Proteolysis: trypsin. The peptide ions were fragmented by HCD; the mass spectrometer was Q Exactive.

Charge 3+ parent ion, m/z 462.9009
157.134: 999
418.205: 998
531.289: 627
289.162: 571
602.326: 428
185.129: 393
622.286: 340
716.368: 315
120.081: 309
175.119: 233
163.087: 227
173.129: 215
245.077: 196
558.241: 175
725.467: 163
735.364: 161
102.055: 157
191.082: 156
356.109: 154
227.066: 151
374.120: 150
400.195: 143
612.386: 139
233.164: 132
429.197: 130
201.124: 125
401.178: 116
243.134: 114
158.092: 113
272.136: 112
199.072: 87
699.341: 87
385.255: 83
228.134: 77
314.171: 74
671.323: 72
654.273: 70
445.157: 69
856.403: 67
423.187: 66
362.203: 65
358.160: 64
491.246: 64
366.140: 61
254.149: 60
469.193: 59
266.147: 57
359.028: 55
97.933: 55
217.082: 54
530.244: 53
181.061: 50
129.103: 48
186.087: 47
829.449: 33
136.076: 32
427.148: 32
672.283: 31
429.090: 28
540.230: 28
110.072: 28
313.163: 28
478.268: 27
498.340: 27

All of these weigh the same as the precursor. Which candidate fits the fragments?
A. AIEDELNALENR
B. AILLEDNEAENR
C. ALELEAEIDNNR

(A)
Count the b and y ions that match: 14 for A, 4 for B and 4 for C.

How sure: 0.99
Fragment annotation: 157.13 -> a2 | 418.21 -> y3 | 531.29 -> y4 | 289.16 -> y2 | 602.33 -> y5 | 185.13 -> b2 | 716.37 -> y6 | 175.12 -> y1 | 245.08 -> int ED | 558.24 -> b5 | 102.06 -> imm E | 356.11 -> int EDE-H2O | 227.07 -> int ED-H2O | 374.12 -> int EDE | 400.20 -> y3-H2O | 429.20 -> b4 | 401.18 -> y3-NH3 | 243.13 -> int IE | 158.09 -> y1-NH3 | 272.14 -> y2-NH3 | 699.34 -> y6-NH3 | 228.13 -> int LN | 314.17 -> b3 | 671.32 -> b6 | 856.40 -> b8 | 358.16 -> int IED | 266.15 -> y4^2+ | 217.08 -> int ED-CO | 530.24 -> a5 | 186.09 -> int NA | 829.45 -> y7 | 540.23 -> b5-H2O